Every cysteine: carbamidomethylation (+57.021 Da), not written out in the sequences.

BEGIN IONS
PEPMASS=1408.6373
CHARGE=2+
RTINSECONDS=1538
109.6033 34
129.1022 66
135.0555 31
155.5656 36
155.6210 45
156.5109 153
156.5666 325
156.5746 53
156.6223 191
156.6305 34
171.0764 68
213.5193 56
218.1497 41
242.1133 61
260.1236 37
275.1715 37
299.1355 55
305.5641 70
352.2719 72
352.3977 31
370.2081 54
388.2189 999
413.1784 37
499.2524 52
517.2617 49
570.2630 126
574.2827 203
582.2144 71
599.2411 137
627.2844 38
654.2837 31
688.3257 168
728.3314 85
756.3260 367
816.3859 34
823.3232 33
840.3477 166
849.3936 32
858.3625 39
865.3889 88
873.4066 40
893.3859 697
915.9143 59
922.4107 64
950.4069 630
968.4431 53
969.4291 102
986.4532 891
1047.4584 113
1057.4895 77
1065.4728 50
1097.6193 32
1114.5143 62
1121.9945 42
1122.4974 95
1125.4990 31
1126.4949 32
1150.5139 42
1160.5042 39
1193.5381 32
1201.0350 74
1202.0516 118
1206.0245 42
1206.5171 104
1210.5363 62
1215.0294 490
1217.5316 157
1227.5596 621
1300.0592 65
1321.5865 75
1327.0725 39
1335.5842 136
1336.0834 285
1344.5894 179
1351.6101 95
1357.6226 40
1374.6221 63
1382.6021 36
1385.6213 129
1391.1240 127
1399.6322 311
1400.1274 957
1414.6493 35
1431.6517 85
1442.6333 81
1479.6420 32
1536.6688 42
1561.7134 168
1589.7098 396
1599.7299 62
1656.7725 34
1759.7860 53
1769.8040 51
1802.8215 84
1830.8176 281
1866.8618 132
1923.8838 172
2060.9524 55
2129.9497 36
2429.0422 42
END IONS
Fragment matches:
| m/z | ion |
|---|---|
| 218.1497 | y2 +AK |
| 275.1715 | y3 +G |
| 388.2189 | y4 +P[Oxidation] |
| 517.2617 | y5 +E |
| 574.2827 | y6 +G |
| 688.3257 | y7 +N |
| 816.3859 | y8 +Q |
| 873.4066 | y9 +G |
| 986.4532 | y10 +P[Oxidation] |
| 1057.4895 | y11 +A |
| 1114.5143 | y12 +G |
| 1227.5596 | y13 +P[Oxidation] |
| 1374.6221 | y14 +F |
| 1431.6517 | y15 +G |
| 1599.7299 | y17 +PA |
| 1656.7725 | y18 +G |
| 1769.8040 | y19 +P[Oxidation] |
| 1866.8618 | y20 +P |
| 1923.8838 | y21 +G |
| 2060.9524 | y22 +H |
| 1202.0516 | y25 2+ +RGE |
| 1351.6101 | y28 2+ +P[Oxidation]GE |
| 570.2630 | b6 |
| 627.2844 | b7 +G |
| 756.3260 | b8 +E |
| 893.3859 | b9 +H |
| 950.4069 | b10 +G |
| 1047.4584 | b11 +P |
| 1160.5042 | b12 +P[Oxidation] |
| 1217.5316 | b13 +G |
| 1385.6213 | b15 +PA |
| 1442.6333 | b16 +G |
| 1589.7098 | b17 +F |
| 1759.7860 | b19 +P[Oxidation]G |
| 1830.8176 | b20 +A |
| 915.9143 | b20 2+ |
| 1121.9945 | b24 2+ |
| 1150.5139 | b25 2+ +G |
| 2429.0422 | b26 +E |
| 1215.0294 | b26 2+ |
| 1300.0592 | b28 2+ +P[Oxidation]G |
| 1335.5842 | b29 2+ +A |
| 129.1022 | y1-H2O |
| 370.2081 | y4-H2O |
| 499.2524 | y5-H2O |
| 968.4431 | y10-H2O |
| 969.4291 | y10-NH3 |
| 1210.5363 | y13-NH3 |
| 1193.5381 | y25-NH3 2+ |
| 1206.0245 | b26-H2O 2+ |
| 1206.5171 | b26-NH3 2+ |
| 1327.0725 | b29-NH3 2+ |
| 728.3314 | a8 |
| 865.3889 | a9 |
| 922.4107 | a10 |
| 1357.6226 | a15 |
| 1414.6493 | a16 |
| 1561.7134 | a17 |
| 1802.8215 | a20 |
| 1399.6322 | p-H2O 2+ |
| 1400.1274 | p-NH3 2+ |
| 171.0764 | int(GP[Oxidation]) |
| 242.1133 | int(P[Oxidation]GA) |
| 299.1355 | int(P[Oxidation]GQ) |
| 413.1784 | int(P[Oxidation]GQN) |
| 599.2411 | int(P[Oxidation]GQNGE) |
| 1122.4974 | b24 2+ 13C |
| 1336.0834 | b29 2+ 13C |
Putative peptide: GGP[Oxidation]GERGEHGPP[Oxidation]GPAGFP[Oxidation]GAP[Oxidation]GQNGEP[Oxidation]GAK
Est. probability: 70%
Also possible: other [30%]
Observed mass: 2815.260 Da

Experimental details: The analysed material came from Mus musculus. Conditions of this sample: treatment: pulsed SILAC heavy lysine diet. The protease here was trypsin. Fragmentation was done with HCD.